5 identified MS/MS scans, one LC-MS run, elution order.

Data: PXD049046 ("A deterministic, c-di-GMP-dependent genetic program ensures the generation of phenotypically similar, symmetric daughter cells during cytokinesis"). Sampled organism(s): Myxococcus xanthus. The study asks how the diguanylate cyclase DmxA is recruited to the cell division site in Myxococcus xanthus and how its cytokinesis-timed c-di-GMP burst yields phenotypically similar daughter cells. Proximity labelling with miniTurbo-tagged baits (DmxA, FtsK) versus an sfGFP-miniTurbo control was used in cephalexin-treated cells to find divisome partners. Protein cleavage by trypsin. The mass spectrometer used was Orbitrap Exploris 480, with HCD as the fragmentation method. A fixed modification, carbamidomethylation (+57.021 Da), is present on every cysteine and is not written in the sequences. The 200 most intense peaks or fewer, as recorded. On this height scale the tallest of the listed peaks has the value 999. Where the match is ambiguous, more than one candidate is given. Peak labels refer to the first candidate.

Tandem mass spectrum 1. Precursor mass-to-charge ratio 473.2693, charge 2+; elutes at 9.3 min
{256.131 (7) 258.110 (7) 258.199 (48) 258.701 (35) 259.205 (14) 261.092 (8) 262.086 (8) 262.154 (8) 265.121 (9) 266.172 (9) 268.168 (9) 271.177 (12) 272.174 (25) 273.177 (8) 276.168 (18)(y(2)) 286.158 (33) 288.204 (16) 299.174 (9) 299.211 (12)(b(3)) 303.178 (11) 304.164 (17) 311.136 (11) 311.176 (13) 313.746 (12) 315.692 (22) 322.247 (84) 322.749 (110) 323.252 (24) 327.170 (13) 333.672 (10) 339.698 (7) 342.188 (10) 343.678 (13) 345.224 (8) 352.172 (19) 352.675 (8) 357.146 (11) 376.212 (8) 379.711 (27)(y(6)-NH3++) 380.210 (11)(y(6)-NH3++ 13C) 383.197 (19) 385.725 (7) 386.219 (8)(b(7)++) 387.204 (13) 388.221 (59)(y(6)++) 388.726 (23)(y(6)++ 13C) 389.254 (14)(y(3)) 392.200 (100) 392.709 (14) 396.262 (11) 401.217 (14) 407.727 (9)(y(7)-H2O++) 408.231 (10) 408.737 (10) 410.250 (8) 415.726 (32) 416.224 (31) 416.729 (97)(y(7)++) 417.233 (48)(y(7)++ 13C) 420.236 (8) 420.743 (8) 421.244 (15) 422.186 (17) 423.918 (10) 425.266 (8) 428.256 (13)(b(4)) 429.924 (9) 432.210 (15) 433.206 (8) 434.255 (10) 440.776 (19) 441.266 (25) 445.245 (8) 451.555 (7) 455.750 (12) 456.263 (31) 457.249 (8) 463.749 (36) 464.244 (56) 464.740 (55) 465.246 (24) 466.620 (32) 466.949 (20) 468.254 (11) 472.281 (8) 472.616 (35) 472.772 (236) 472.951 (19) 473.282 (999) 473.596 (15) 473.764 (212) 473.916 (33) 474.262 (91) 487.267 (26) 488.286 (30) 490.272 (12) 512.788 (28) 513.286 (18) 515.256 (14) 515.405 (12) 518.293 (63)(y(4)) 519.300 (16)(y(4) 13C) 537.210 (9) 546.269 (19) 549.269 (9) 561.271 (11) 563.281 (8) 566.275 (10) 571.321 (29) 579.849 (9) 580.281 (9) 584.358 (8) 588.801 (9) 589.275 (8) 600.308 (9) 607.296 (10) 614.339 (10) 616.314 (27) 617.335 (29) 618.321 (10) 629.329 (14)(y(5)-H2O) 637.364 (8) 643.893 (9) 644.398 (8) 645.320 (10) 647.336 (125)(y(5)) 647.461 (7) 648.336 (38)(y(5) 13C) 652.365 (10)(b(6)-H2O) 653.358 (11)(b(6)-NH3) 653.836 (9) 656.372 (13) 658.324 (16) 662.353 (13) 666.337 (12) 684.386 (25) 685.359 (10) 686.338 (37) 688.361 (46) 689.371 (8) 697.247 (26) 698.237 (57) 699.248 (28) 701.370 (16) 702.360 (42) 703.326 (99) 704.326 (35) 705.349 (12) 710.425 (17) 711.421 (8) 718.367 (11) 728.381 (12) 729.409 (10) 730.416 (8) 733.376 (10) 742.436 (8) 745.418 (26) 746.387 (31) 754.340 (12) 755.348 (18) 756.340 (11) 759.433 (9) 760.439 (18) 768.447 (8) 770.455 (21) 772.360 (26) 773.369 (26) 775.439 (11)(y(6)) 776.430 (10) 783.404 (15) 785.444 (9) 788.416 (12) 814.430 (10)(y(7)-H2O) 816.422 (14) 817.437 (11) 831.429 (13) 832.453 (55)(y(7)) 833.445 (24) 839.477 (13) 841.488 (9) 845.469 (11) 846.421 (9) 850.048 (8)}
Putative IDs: {"LGKEEITR": "90%"}
Formula: C40H72N12O14 | Precursor mass error: -5.3 ppm | Protein match: DNA-directed RNA polymerase subunit beta (rpoB, Q1D7U3) | Position in protein: 868-875 | Order taken from the database: none

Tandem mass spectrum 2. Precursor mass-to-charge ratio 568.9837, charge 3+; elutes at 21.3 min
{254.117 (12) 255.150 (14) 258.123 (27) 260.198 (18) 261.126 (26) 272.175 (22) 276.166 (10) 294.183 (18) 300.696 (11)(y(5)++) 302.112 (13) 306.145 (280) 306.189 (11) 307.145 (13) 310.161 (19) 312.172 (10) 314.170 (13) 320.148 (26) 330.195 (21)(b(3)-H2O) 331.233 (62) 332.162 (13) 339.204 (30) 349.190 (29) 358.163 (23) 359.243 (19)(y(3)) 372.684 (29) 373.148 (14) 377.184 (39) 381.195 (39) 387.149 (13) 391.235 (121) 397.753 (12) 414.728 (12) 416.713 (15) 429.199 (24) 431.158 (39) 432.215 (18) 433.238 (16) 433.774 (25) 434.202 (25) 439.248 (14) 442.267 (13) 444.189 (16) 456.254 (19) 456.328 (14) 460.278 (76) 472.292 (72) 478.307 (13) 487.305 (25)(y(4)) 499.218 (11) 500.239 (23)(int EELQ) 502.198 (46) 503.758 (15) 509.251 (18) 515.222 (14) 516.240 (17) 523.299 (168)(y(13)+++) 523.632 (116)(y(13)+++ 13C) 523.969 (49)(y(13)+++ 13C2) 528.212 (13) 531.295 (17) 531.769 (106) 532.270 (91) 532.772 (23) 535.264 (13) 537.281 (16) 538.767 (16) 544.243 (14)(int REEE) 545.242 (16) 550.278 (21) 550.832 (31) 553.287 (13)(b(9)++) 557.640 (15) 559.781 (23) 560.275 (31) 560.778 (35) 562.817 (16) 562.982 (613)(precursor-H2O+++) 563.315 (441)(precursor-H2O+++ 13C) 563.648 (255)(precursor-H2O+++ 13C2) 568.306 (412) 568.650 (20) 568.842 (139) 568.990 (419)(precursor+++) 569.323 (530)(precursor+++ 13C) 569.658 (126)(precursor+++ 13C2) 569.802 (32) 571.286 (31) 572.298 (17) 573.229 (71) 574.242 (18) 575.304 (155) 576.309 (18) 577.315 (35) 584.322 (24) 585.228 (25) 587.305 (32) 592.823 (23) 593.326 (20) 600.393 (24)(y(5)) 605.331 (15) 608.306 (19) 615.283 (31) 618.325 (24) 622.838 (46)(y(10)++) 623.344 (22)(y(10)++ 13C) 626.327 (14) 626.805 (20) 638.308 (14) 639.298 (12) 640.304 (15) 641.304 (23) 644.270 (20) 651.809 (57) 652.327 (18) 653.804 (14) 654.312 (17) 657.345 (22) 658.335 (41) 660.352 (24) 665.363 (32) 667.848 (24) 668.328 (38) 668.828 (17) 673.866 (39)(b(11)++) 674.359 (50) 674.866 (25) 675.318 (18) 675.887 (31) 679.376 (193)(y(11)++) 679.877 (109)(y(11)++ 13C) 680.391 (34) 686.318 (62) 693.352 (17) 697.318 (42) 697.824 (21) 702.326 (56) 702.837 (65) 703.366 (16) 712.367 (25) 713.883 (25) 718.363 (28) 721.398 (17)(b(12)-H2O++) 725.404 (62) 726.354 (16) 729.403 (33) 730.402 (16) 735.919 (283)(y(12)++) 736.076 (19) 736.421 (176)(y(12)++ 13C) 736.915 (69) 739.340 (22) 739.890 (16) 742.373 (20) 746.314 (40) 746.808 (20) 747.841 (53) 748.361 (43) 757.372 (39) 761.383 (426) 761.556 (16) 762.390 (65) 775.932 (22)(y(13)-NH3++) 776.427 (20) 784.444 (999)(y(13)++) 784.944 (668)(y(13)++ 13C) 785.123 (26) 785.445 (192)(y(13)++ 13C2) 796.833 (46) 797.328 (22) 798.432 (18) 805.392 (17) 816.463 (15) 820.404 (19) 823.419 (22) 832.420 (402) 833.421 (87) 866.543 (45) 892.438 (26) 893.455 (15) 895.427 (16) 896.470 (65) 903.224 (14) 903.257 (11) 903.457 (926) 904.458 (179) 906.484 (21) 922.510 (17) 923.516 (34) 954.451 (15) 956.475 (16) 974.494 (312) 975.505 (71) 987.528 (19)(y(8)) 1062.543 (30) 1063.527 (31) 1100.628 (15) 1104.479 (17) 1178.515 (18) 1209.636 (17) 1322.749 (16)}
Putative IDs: {"HPLLTREEELQLAR": "99%"}
Formula: C74H125N23O23 | Precursor mass error: -1.5 ppm | Order taken from the database: T5-R6, L12-R14
Apparently also in the isolation window: YAAAWDEIAK (2+, m/z 569.28): 306.15 b(3), 377.18 b(4), 460.28 y(4), 575.30 y(5)

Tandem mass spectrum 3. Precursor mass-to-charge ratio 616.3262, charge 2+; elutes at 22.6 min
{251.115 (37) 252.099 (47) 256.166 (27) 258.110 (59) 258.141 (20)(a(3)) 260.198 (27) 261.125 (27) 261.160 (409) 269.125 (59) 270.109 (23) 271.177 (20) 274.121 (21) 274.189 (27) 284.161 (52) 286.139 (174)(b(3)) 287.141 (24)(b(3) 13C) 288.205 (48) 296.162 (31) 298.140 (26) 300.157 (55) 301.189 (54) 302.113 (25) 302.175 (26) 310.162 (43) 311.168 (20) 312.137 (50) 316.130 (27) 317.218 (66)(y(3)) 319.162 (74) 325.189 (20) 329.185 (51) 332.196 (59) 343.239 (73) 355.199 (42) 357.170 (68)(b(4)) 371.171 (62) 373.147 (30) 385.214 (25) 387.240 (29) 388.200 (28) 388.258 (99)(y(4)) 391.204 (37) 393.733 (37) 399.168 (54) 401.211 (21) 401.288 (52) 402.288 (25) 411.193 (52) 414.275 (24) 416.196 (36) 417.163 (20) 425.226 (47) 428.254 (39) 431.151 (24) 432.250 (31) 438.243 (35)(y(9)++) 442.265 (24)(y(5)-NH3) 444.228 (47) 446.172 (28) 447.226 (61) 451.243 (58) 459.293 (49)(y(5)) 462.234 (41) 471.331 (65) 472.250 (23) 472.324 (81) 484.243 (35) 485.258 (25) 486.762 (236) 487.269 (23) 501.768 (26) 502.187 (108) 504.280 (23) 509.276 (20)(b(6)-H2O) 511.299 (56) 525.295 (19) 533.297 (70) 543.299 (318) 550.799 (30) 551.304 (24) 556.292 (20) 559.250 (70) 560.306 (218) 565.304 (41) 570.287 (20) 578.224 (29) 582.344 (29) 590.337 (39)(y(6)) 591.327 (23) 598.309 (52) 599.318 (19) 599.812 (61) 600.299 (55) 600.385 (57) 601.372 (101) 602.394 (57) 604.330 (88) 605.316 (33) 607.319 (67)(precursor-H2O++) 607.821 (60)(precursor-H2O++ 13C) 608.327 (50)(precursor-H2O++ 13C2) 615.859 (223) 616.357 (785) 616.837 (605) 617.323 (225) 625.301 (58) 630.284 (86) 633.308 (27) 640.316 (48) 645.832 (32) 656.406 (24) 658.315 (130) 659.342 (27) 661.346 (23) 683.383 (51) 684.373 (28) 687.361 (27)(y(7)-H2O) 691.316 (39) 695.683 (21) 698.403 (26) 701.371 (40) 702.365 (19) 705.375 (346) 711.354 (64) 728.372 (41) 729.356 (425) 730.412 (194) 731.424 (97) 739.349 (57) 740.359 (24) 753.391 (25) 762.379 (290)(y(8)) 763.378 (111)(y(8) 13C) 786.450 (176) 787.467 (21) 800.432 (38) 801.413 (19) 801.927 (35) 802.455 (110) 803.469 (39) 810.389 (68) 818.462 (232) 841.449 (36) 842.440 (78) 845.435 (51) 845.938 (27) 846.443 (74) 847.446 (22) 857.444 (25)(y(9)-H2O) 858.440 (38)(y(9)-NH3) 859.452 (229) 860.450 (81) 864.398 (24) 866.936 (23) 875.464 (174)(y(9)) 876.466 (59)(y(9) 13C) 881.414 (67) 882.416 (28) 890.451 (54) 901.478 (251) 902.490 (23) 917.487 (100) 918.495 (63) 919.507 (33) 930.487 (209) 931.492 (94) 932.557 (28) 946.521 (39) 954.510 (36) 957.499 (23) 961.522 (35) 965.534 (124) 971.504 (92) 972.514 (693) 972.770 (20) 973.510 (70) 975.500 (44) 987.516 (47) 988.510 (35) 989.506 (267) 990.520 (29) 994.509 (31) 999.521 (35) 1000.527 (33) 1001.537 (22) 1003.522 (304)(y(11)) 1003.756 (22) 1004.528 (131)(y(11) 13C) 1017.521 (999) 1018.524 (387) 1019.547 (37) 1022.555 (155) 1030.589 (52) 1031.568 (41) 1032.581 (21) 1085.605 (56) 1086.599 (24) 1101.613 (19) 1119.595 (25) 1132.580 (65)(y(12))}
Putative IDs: {"VEGALGDMAALGK": "90%"}
Formula: C52H90N14O18S | Precursor mass error: +8.1 ppm | Order taken from the database: G6-D7, L11-K13
Apparently also in the isolation window: TLSAEEEALLR (2+, m/z 616.33): 288.21 y(2), 401.29 y(3), 472.32 y(4), 730.41 y(6), 859.45 y(7), 930.49 y(8), 1017.52 y(9)

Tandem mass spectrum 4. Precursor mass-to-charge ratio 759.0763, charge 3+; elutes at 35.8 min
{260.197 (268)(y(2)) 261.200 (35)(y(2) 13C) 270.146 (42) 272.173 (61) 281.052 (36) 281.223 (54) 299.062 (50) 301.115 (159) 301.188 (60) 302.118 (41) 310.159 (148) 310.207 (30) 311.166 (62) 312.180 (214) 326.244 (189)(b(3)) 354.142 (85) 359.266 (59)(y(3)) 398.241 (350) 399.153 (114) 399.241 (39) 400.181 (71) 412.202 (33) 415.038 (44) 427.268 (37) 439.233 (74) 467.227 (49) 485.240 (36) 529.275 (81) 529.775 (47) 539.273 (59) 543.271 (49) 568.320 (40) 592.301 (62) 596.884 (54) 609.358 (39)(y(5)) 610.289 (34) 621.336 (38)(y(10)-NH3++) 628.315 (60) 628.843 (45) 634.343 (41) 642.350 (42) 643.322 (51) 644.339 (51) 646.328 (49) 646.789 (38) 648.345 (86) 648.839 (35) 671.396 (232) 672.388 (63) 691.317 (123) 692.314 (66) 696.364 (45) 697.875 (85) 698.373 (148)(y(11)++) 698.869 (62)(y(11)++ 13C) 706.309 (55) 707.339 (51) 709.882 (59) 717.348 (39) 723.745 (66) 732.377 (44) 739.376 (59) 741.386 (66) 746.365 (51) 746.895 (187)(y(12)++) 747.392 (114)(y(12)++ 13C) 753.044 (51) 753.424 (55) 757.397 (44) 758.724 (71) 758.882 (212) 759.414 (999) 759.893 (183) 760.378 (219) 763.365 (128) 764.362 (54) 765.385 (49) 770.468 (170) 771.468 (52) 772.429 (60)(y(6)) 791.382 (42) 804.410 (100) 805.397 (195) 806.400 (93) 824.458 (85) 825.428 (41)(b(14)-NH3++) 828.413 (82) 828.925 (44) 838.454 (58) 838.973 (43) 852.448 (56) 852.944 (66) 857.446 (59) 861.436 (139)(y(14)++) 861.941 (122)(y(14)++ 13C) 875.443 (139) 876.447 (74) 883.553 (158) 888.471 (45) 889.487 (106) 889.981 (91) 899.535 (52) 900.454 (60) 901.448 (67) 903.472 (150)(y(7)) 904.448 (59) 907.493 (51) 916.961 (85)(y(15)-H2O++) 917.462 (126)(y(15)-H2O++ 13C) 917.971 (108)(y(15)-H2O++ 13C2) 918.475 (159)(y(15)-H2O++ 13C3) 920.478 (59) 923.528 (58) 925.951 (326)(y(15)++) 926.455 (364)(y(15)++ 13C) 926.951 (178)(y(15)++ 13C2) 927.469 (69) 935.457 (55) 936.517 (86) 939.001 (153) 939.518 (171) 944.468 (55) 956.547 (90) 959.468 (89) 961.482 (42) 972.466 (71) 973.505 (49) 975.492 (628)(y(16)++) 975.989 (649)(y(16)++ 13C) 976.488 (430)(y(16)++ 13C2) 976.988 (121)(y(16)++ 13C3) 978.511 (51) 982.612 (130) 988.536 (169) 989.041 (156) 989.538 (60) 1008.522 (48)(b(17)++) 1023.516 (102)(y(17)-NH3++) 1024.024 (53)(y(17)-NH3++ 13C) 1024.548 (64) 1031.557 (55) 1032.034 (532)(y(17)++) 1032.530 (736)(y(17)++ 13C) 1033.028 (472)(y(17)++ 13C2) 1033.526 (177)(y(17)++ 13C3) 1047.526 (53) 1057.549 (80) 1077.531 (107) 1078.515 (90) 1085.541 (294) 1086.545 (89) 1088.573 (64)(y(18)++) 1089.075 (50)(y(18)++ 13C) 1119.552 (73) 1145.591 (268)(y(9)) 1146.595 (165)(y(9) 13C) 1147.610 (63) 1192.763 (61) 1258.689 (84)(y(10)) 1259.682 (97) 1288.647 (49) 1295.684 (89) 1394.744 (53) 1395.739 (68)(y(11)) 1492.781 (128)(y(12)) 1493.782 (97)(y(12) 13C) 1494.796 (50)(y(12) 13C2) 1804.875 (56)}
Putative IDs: {"VLIVEDNPHIIEMYSYVLK": "99%"}
Formula: C106H167N23O30S | Precursor mass error: +4.4 ppm | Order taken from the database: D6-N7, I11-E12, S15-Y16, L18-K19
Apparently also in the isolation window: DGQVVIRPIM(ox)YIALTYDHR (3+, m/z 759.40): 301.12 b(3), 312.18 y(2), 400.18 b(4), 691.32 y(5), 875.44 y(7)

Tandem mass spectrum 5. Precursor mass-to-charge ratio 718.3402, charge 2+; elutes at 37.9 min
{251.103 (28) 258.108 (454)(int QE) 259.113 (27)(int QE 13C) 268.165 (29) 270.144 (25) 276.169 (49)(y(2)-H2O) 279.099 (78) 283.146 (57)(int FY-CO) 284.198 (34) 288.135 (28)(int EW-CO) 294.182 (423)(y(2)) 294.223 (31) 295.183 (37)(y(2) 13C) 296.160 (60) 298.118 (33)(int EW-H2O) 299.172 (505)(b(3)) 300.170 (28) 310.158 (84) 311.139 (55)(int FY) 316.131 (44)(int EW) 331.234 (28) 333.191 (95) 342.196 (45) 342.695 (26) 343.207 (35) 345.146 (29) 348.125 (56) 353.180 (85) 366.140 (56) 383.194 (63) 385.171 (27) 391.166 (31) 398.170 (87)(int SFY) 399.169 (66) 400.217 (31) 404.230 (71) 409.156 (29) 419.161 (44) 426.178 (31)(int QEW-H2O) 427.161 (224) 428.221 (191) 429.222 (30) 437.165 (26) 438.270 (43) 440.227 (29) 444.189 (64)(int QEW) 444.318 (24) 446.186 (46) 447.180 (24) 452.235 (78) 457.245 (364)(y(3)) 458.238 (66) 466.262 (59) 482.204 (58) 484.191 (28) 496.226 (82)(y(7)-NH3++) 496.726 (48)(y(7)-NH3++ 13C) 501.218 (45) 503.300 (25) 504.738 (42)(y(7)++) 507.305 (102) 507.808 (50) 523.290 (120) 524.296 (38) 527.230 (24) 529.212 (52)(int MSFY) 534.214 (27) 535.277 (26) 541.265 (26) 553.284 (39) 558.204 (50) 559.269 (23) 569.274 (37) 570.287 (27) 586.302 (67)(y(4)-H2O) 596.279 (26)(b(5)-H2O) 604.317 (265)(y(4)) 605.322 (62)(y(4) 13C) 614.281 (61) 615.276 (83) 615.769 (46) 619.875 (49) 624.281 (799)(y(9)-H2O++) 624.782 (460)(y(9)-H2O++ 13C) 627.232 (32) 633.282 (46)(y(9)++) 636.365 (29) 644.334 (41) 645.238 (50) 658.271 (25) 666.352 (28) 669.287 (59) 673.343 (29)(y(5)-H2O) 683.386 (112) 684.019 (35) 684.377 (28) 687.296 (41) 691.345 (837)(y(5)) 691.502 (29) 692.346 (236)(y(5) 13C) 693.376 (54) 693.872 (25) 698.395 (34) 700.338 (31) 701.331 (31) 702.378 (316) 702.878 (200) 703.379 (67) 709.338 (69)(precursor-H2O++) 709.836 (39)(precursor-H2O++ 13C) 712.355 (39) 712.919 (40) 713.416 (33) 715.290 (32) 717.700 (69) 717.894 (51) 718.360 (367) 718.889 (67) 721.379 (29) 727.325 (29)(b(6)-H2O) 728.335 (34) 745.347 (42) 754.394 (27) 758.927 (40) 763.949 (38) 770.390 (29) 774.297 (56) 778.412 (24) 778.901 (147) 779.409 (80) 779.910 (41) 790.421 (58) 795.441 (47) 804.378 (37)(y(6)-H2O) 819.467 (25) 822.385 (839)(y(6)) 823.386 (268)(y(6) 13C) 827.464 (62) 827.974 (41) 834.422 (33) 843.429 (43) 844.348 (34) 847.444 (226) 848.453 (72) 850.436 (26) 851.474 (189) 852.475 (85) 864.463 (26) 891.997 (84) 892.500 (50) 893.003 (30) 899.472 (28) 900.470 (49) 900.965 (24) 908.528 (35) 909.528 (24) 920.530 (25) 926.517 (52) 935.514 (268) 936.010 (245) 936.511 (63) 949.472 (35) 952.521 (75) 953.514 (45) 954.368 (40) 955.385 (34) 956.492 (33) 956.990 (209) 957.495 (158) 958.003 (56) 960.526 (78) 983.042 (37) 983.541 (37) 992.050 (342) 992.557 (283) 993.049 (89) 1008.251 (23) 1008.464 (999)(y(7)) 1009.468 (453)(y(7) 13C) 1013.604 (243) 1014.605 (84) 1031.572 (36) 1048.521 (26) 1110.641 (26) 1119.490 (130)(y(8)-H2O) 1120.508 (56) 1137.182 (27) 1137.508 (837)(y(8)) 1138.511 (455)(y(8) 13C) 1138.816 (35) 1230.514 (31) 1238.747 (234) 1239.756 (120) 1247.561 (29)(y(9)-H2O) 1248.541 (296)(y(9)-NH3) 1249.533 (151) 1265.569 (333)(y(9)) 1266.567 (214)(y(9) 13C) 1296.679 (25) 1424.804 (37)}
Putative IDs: {"GIQEWMSFYFK": "99%"}
Formula: C70H94N14O17S | Precursor mass error: +1.1 ppm | Order taken from the database: G1-I2, F10-K11
Apparently also in the isolation window: YDSAPATDGSGTALGWTVAWK (3+, m/z 718.68): 279.10 b(2), 333.19 y(2), 404.23 y(3), 437.17 b(4), 503.30 y(4), 790.42 y(6), 847.44 y(7), 960.53 y(8), 1031.57 y(9)